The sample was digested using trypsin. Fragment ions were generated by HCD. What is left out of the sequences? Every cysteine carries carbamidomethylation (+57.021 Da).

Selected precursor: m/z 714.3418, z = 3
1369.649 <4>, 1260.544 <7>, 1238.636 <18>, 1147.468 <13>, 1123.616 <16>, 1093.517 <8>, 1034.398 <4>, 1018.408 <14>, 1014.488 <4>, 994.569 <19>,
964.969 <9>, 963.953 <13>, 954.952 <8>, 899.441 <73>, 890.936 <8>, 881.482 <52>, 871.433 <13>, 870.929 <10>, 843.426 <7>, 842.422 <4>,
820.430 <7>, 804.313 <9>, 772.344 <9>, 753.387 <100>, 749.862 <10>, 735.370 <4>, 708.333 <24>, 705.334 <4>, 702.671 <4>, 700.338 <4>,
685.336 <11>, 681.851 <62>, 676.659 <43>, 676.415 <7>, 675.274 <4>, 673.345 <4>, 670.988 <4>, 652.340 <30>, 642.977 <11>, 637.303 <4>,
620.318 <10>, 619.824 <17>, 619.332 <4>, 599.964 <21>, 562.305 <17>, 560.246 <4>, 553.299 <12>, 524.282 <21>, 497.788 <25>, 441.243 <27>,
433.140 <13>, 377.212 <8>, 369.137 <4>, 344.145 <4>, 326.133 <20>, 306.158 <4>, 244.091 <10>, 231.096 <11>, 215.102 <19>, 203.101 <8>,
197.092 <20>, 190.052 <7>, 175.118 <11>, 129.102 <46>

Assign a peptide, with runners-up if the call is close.
(carb)-ATEGGGKEMNEIKTQFTTR
Confidence: strong

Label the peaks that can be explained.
[(753.39, "y6"), (881.48, "y7"), (652.34, "y5"), (441.24, "y7^2"), (497.79, "y8^2"), (708.33, "precursor-H2O^3"), (524.28, "y4"), (994.57, "y8"), (562.31, "y9^2"), (1123.62, "y9"), (1018.41, "b10"), (1147.47, "b11"), (553.30, "y9-H2O^2"), (175.12, "y1"), (231.10, "int. TE"), (244.09, "int. NE"), (203.10, "int. TT"), (954.95, "y17-NH3^2"), (377.21, "y3"), (1260.54, "b12"), (619.33, "y10^2"), (735.37, "y6-H2O")]

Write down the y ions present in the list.
y1, y3, y4, y5, y6, y7, y8, y9 and y10.

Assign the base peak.
Identity of m/z 753.387: y6 - the last 6 residues (TQFTTR), charge 1+.

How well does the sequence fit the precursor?
Expected m/z 714.3479; deviation -8.5 ppm.